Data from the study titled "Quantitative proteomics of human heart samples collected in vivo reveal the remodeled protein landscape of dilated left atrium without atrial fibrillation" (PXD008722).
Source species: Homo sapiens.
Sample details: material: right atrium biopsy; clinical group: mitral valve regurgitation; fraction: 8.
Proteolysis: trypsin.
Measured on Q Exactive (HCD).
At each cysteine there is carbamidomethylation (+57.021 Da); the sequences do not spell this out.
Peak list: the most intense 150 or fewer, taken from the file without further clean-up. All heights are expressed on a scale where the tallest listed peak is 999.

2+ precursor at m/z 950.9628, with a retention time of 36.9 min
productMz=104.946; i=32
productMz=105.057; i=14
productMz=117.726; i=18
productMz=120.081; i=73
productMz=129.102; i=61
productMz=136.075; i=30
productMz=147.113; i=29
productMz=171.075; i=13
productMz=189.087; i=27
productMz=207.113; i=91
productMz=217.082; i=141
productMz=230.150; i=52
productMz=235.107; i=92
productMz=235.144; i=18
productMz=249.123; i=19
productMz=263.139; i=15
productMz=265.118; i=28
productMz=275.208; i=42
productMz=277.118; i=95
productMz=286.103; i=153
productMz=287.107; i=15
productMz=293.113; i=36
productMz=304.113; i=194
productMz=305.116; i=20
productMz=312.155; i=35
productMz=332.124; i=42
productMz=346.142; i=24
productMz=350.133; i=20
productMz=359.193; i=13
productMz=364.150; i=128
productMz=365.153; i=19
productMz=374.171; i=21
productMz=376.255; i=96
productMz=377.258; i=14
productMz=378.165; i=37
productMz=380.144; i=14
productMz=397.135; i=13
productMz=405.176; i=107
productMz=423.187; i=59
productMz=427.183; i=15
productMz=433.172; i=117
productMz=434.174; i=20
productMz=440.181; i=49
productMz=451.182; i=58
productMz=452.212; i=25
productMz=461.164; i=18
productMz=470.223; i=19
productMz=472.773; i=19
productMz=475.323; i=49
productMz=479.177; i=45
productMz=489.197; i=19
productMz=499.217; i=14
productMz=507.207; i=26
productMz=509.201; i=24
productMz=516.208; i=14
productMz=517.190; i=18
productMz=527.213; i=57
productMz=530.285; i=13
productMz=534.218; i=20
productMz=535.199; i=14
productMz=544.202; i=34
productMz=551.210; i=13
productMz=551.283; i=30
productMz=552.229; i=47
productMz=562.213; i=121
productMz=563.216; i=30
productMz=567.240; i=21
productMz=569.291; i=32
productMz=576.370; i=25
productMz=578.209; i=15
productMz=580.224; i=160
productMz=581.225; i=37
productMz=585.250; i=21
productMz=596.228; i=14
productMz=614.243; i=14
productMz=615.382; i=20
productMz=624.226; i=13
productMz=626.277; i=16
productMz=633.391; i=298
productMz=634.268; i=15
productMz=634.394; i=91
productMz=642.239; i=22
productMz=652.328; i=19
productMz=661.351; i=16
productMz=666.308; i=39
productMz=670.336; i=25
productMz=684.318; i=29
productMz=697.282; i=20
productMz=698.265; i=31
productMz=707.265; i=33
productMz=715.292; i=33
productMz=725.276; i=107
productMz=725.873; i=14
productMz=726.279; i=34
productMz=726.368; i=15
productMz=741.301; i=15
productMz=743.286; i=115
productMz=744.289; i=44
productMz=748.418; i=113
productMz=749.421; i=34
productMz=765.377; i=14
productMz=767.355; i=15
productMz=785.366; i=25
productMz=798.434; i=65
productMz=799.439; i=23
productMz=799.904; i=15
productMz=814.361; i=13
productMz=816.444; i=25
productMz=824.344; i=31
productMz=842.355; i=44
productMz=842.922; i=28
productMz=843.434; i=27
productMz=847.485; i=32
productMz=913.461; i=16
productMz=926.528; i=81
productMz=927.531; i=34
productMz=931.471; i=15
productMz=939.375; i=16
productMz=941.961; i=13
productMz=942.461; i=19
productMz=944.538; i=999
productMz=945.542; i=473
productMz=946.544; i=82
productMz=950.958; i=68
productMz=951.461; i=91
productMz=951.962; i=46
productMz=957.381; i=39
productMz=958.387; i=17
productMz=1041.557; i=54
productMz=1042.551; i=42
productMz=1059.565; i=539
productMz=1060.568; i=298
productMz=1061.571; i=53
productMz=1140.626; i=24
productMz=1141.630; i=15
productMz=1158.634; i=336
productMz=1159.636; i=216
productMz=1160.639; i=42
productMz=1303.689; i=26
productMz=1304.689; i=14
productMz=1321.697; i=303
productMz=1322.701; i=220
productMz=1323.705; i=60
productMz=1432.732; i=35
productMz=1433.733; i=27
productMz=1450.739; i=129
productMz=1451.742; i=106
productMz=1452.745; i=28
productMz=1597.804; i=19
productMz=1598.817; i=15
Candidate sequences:
  TDSFEYVDPVDGTVTKK, very strong
Modifications: none
Chemical formula: C84H129N19O31
Calculated monoisotopic mass: 1899.9102 Da
Explained intensity: 88%
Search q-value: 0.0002
Protein: Phosphoglucomutase-like protein 5 (PGM5, Q15124)
Observed mass: 1899.911 Da
Order not shown by the fragments: T1-D2
Fragment ions:
  120.081 immonium F
  129.102 y1-H2O
  136.075 immonium Y
  147.113 y1
  189.087 a2
  207.113 internal SF-CO
  217.082 b2
  230.150 internal TK
  235.107 internal SF
  235.144 internal YV-CO
  249.123 internal FE-CO
  263.139 internal YV
  265.118 internal EY-CO
  275.208 y2
  277.118 internal FE
  286.103 b3-H2O
  287.107 b3-H2O 13C
  293.113 internal EY
  304.113 b3
  305.116 b3 13C
  312.155 internal VDP
  332.124 internal DSF-H2O
  350.133 internal DSF
  359.193 internal GTVT
  364.150 internal SFE
  365.153 internal SFE 13C
  376.255 y3
  377.258 y3 13C
  378.165 internal YVD
  423.187 a4
  427.183 internal DPVD
  433.172 b4-H2O
  434.174 b4-H2O 13C
  440.181 internal FEY
  451.182 b4
  470.223 internal PVDGT
  472.773 y9++
  475.323 y4
  479.177 internal DSFE
  507.207 internal EYVD
  527.213 internal SFEY
  530.285 y10++
  552.229 a5
  562.213 b5-H2O
  563.216 b5-H2O 13C
  569.291 internal PVDGTV
  576.370 y5
  580.224 b5
  581.225 b5 13C
  615.382 y6-H2O
  633.391 y6
  634.394 y6 13C
  661.351 y12++
  715.292 a6
  725.276 b6-H2O
  725.873 y13++
  726.279 b6-H2O 13C
  726.368 y13++ 13C
  743.286 b6
  744.289 b6 13C
  748.418 y7
  749.421 y7 13C
  814.361 a7
  824.344 b7-H2O
  842.355 b7
  842.922 y15++
  847.485 y8
  926.528 y9-H2O
  927.531 y9-H2O 13C
  939.375 b8-H2O
  941.961 precursor-H2O++
  942.461 precursor-H2O++ 13C
  944.538 y9
  945.542 y9 13C
  946.544 y9 13C2
  950.958 precursor++
  951.461 precursor++ 13C
  951.962 precursor++ 13C2
  957.381 b8
  958.387 b8 13C
  1041.557 y10-H2O
  1042.551 y10-H2O 13C
  1059.565 y10
  1060.568 y10 13C
  1061.571 y10 13C2
  1140.626 y11-H2O
  1141.630 y11-H2O 13C
  1158.634 y11
  1159.636 y11 13C
  1160.639 y11 13C2
  1303.689 y12-H2O
  1304.689 y12-H2O 13C
  1321.697 y12
  1322.701 y12 13C
  1323.705 y12 13C2
  1432.732 y13-H2O
  1433.733 y13-H2O 13C
  1450.739 y13
  1451.742 y13 13C
  1452.745 y13 13C2
  1597.804 y14
  1598.817 y14 13C